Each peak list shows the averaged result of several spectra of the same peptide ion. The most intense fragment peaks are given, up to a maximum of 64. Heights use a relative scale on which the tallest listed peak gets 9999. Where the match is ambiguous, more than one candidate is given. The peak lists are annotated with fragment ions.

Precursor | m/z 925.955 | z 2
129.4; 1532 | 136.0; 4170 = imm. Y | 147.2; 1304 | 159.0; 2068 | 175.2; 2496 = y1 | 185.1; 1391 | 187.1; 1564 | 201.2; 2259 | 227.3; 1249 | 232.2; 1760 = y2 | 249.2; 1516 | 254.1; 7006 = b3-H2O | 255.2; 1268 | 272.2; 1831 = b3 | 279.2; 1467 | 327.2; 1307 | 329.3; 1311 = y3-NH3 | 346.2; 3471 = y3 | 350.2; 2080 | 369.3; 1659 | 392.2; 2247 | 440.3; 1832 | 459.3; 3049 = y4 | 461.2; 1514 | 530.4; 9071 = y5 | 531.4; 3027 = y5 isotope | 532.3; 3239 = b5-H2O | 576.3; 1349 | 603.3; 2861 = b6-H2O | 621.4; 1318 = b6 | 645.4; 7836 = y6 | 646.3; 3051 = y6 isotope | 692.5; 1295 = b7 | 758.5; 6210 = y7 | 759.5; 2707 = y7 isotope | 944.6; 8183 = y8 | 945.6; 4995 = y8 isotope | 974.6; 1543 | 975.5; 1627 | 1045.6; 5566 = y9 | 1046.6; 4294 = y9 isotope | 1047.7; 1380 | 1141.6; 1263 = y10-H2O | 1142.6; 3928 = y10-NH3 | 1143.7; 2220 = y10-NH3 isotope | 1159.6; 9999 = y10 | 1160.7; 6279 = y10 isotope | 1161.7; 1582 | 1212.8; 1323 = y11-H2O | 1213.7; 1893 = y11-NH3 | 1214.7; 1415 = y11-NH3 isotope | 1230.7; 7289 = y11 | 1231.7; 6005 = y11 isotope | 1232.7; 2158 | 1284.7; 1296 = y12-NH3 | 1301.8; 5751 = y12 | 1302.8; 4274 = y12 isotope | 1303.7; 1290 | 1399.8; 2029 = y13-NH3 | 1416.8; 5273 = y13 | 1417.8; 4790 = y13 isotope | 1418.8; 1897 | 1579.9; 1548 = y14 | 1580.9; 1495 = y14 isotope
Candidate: ASLYDAANTWIDALNGR
P(correct): 99%
Mods: none
Chemical formula: C81H123N23O27
Theoretical neutral mass: 1849.8959 Da

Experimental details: The sample derives from Zea mays. Ions fragmented via HCD. Expect fragment mass errors of up to 0.5 m/z.